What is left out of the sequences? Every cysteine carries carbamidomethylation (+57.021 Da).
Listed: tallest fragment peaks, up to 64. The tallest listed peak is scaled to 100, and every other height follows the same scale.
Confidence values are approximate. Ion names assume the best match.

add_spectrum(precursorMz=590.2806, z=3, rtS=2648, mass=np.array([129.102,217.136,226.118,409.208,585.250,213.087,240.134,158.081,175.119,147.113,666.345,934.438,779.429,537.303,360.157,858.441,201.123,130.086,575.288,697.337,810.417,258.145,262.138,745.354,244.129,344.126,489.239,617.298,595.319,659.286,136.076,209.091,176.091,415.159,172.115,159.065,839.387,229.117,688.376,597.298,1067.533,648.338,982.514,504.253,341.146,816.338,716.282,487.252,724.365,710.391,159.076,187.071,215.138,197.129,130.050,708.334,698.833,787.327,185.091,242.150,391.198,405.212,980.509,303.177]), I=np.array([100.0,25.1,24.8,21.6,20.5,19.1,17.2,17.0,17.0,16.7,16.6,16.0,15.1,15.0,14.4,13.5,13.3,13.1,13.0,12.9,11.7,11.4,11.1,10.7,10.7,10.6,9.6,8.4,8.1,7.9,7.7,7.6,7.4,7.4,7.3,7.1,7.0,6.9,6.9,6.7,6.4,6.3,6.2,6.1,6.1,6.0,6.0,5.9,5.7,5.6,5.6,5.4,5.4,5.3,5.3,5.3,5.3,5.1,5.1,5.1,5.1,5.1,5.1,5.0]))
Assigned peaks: y1 147.113; y2 262.138; y3 409.208; y4 537.303; y5 666.345; y6 779.429; b6 659.286; y1-H2O 129.102; y1-NH3 130.086; y2-H2O 244.129; y3-H2O 391.198; y5-H2O 648.338; y10-H2O++ 575.288; internal-EKF 405.212
Putative IDs: {"(+43.01)-MSDKPGMAEIEKFDK": "99%"}
Error: +1.6 ppm
Bonds covered: 7 of 14
Protein match: Thymosin beta-4, Y-chromosomal (TMSB4Y, O14604)
Position in protein: 1-15

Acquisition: organism=Homo sapiens. Proteolysis: trypsin. The data were collected using HCD fragmentation.